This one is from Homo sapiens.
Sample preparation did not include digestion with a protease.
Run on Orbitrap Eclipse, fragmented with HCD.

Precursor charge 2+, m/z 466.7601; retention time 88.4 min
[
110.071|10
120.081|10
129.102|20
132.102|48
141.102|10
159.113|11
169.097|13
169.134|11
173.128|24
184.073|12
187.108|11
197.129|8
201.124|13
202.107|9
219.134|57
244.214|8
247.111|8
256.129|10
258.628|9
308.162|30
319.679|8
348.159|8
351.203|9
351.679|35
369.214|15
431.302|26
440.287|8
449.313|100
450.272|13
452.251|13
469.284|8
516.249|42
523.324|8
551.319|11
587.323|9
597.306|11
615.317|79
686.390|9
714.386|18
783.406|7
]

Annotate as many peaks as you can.
  132.102 y1+
  219.134 y2+
  197.129 b2+
  615.317 b6+
  714.386 b7+
  201.124 y2-H2O+
  450.272 b5-H2O+
  551.319 b6-CH4SO+
  597.306 b6-H2O+
  783.406 b8-H2O+
  169.134 a2+
  587.323 a6+
  686.390 a7+
  256.129 int(PAS)
  348.159 int(SLM[+15.9949])
  369.214 int(PASL)
  516.249 int(PASLM[+15.9949])

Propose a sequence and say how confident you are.
VPASLM[+15.9949]VSL
Certainty: 0.99

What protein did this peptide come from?
B-cell antigen receptor complex-associated protein alpha chain (CD79A, P11912), residues 38 to 46.

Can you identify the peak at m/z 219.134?
m/z 219.134 represents y2+, namely the last 2 residues (SL), charge 1+.

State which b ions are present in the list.
b2, b6 and b7.